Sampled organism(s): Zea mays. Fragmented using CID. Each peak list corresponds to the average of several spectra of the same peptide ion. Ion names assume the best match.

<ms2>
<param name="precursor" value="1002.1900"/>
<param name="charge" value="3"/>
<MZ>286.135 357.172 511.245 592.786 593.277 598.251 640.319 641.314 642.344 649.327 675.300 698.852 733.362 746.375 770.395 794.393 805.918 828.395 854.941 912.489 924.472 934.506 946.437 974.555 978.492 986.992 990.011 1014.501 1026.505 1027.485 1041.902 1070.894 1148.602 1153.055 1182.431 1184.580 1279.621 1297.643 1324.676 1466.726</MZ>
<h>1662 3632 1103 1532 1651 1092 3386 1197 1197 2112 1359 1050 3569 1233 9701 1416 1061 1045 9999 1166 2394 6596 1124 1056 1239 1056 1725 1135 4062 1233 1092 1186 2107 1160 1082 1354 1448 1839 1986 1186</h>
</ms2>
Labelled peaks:
  770.395 y13^2
  934.506 y8
  1026.505 b11
  357.172 b4
  1148.602 y10
  1324.676 y25^2
  1297.643 b14
  990.011 y18^2
  286.135 b3
  1279.621 b14-18
  675.300 PAPFFD internal
  805.918 y14^2
Peptide: DGLAPASSDLVGTLPAPFFDVPTLIESFK (probable, 90%)
Formula: C140H214N30O43 | Calculated mass: 3003.5481 Da | Share of listed intensity explained: 43% | Backbone bonds with an ion: 8 of 28